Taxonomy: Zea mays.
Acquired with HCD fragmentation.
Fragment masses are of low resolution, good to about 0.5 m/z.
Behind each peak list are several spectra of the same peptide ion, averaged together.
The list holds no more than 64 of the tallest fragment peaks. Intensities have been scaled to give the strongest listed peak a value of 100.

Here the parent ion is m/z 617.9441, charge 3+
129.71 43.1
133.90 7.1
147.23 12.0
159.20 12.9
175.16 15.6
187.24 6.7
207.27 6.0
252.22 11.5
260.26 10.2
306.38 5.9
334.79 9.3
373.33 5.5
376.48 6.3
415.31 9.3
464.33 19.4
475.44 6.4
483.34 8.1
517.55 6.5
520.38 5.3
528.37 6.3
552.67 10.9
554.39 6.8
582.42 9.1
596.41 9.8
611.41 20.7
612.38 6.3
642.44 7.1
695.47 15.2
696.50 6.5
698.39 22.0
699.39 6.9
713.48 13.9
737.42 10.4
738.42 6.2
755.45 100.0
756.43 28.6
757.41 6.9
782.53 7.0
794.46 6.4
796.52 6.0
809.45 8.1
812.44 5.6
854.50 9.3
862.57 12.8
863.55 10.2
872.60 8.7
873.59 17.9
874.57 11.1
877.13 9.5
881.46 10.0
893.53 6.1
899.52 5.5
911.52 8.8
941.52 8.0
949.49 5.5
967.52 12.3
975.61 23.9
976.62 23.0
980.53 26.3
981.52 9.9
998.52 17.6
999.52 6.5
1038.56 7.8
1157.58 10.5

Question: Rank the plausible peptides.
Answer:
1. VSEEHLSESVGSFC(+57.02)ER (confidence 99%)

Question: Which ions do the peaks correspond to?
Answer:
755.45	y6
756.43	y6 isotope
980.53	b9-18
698.39	y5
611.41	y4
464.33	y3
998.52	b9
175.16	y1
695.47	b6
159.20	a2
1157.58	y10
737.42	y6-18
981.52	b9-18 isotope
877.13	y15(2+)
854.50	y7
582.42	b5
911.52	b8
941.52	y8
782.53	b7
699.39	y5 isotope
554.39	a5
187.24	b2
696.50	b6 isotope
999.52	b9 isotope
612.38	y4 isotope
893.53	b8-18
306.38	y4(2+)

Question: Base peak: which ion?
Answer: The ion at m/z 755.45 is y6, corresponding to the last 6 residues (GSFCER), charge 1+.